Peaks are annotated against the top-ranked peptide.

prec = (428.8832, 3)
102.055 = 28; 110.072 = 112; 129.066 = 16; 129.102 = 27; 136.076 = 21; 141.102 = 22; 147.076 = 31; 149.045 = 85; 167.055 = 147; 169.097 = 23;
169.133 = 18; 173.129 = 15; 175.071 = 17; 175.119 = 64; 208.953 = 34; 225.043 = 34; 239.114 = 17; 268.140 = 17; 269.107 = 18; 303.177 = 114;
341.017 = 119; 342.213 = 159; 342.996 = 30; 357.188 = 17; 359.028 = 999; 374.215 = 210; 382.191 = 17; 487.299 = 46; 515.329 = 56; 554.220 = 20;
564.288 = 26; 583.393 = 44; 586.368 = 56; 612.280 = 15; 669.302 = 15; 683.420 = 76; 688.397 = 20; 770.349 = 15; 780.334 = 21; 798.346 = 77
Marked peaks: 175.119 is y1 +R | 303.177 is y3 +GA | 374.215 is y4 +A | 487.299 is y5 +I | 382.191 is b3 +LMH | 612.280 is b5 +TE | 669.302 is b6 +G | 798.346 is b7 +E | 357.188 is y4-NH3 | 780.334 is b7-H2O | 770.349 is a7 | 102.055 is immonium E | 110.072 is immonium H
Best match: LMHTEGEIAGAR
Probability: 0.99
Modified residues: none
Bonds covered: 7 of 11
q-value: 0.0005
Measured neutral mass: 1283.628 Da
Stretches of unproven order: L1-H3, T4-E5, G10-A11

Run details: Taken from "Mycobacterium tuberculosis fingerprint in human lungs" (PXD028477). Species listed for the study: Homo sapiens and Mycobacterium tuberculosis H37Rv. Digest: trypsin. The mass spectrometer was Q Exactive HF-X.